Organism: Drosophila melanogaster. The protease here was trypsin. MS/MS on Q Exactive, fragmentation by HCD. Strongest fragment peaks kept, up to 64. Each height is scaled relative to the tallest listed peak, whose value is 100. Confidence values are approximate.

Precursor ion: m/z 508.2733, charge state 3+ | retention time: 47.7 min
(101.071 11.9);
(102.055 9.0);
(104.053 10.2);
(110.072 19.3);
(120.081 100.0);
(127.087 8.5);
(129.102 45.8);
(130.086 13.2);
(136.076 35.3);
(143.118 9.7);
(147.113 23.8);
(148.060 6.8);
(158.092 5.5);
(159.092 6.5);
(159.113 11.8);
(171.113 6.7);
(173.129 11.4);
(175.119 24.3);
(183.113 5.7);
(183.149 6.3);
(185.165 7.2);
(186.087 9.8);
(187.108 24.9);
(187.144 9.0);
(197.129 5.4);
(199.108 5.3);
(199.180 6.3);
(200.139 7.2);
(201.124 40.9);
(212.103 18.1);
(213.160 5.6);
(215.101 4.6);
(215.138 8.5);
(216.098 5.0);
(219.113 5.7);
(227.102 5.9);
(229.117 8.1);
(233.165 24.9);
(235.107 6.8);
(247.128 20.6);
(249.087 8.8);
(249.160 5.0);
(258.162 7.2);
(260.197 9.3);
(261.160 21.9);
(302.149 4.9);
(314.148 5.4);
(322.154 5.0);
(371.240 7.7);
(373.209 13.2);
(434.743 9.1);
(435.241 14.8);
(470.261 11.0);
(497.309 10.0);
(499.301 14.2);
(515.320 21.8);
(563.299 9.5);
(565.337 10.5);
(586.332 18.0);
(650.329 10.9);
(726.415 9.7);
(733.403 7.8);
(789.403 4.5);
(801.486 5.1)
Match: KTVSVPNFSQIM[Oxidation]R (0.99)
Mods: oxidation on M12
Calculated monoisotopic mass: 1521.7973 Da
Intensity explained: 35%
Backbone bonds with an ion: 7 of 12
From protein: Kinesin heavy chain 73, isoform E (Khc-73, A0A0B4KFR5)
Taxon: Drosophila melanogaster
Order not shown by the fragments: K1-V5, P6-N7
Assigned peaks:
101.071: imm. Q
104.053: imm. M
120.081: imm. F
158.092: y1-17
175.119: y1
249.160: b5-18^2
258.162: b5^2
322.154: y2
371.240: y3-64
435.241: y3
497.309: b5-18
499.301: y4-64
515.320: b5
563.299: y4
586.332: y5-64
650.329: y5
726.415: b7
733.403: y6-64